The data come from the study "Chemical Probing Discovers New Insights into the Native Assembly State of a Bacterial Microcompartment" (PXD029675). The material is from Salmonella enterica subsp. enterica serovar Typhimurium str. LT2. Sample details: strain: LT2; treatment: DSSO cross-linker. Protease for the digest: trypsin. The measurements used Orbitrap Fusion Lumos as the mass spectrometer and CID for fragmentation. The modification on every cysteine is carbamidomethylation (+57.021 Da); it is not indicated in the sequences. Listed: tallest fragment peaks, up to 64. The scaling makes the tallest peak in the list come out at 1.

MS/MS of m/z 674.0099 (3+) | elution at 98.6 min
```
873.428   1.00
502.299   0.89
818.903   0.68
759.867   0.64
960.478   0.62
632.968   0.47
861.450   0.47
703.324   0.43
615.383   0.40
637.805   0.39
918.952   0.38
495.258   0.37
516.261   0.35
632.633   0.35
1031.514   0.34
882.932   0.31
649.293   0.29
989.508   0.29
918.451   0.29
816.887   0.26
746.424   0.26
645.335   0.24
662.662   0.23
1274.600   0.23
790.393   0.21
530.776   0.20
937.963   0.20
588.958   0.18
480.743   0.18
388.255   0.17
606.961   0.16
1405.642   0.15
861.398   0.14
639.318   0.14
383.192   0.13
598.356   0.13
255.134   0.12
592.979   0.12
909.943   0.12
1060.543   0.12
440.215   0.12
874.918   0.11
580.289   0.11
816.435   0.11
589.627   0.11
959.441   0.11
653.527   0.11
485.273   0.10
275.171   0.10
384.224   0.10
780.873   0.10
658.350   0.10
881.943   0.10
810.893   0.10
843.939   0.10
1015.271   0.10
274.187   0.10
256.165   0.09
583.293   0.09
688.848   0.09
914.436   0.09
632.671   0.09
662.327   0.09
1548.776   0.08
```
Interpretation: ALAQGGFTDVAQDMLNIQK [very high, 99%]
Modified residues: none | Formula: C87H142N24O29S | Calculated mass: 2019.0095 Da | Mass error: -0.8 ppm | Explained intensity: 49% | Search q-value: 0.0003 | Neutral mass: 2019.008 Da
Peak assignments:
* 256.165 = b3
* 275.171 = y2
* 384.224 = b4
* 388.255 = y3
* 485.273 = y4-NH3
* 495.258 = y8^2+
* 502.299 = y4
* 530.776 = y9^2+
* 588.958 = y16^3+
* 598.356 = y5-NH3
* 615.383 = y5
* 645.335 = b7
* 746.424 = y6
* 790.393 = y14^2+
* 818.903 = y15^2+
* 861.450 = y7
* 882.932 = y16^2+
* 909.943 = y17-NH3^2+
* 918.451 = y17^2+
* 918.952 = y17^2+ isotope
* 960.478 = b10
* 989.508 = y8
* 1031.514 = b11
* 1060.543 = y9
* 1274.600 = b13
* 1405.642 = b14